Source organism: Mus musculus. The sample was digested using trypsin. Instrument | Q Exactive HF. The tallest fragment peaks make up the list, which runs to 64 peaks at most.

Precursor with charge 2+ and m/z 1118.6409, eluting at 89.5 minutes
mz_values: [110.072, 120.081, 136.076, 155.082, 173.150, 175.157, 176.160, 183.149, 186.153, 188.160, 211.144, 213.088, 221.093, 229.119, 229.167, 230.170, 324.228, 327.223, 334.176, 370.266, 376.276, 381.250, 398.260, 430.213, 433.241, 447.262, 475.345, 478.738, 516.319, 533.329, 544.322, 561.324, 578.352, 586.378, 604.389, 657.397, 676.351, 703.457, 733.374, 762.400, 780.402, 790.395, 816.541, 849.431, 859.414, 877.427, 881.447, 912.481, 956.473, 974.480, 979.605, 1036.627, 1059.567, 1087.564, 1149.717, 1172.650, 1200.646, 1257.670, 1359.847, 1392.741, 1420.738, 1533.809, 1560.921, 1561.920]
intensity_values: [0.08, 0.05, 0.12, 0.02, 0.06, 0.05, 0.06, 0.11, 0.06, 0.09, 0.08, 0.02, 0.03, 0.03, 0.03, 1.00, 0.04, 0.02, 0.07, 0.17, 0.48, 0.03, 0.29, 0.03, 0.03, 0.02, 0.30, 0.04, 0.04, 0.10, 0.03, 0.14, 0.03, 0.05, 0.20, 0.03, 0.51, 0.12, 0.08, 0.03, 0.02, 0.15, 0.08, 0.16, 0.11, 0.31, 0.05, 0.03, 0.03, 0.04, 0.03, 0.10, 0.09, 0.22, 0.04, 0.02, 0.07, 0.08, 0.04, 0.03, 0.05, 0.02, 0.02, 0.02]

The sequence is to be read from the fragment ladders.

From precursor m/z 1118.6409 and charge 2+, the neutral mass comes to 2235.267 Da.

y ions, from the C-terminus, starting at water plus a proton (19.018):
y1 376.276: +357.258 = K(+229.16)
y2 475.345: +99.069 = V
y3 604.389: +129.044 = E
y4 703.457: +99.068 = V
y5 816.541: +113.084 = L/I
y6 979.605: +163.064 = Y
y7 1036.627: +57.022 = G
y8 1149.717: +113.090 = L/I
y10 1359.847: +210.130 = a gap that may be L/I + P (this step gives no order)
y 1560.921: +201.074 = a gap that may be N + S (this step gives no order)
Beyond the last y ion, up to the whole peptide (MH+): 675.35 = an unresolved gap

b ladder (N-terminus first), start = proton (1.007):
b1 327.223: +326.216 = P with the terminal +229.16
b2 398.260: +71.037 = A
b3 561.324: +163.064 = Y
b4 676.351: +115.027 = D
b5 733.374: +57.023 = G
b6 790.395: +57.021 = G
b7 877.427: +87.032 = S
b8 974.480: +97.053 = P
b9 1087.564: +113.084 = L/I
b10 1200.646: +113.082 = L/I
b11 1257.670: +57.024 = G
b12 1420.738: +163.068 = Y
b13 1533.809: +113.071 = L/I

We match the spectrum to [+229.1629]-PAYDGGSPIIGYLVEVK[+229.1629], calculated mass 2235.256 Da. The ladders do not distinguish L from I.

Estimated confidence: almost certain
Labelled peaks: 230.170 -> cleaved tag, 676.351 -> b4, 376.276 -> y1, 877.427 -> b7, 475.345 -> y2, 398.260 -> b2, 1087.564 -> b9, 604.389 -> y3, 370.266 -> a2, 849.431 -> a7, 790.395 -> b6, 561.324 -> b3, 136.076 -> immonium Y, 703.457 -> y4, 859.414 -> b7-H2O, 183.149 -> PI-CO internal, 1036.627 -> y7, 533.329 -> a3, 1059.567 -> a9, 733.374 -> b5, 1257.670 -> b11, 816.541 -> y5, 211.144 -> PI internal, 334.176 -> IGY internal, 1200.646 -> b10, 586.378 -> y3-H2O, 1420.738 -> b12, 1359.847 -> y10, 324.228 -> PII internal, 1149.717 -> y8, 974.480 -> b8, 956.473 -> b8-H2O, 762.400 -> a6, 979.605 -> y6, 381.250 -> PIIG internal, 221.093 -> GY internal, 1392.741 -> a12, 657.397 -> PIIGYL internal, 229.119 -> VE internal, 1533.809 -> b13, 447.262 -> IIGY internal, 1172.650 -> a10, 1561.920 -> y13 isotope, 327.223 -> b1, 1560.921 -> y13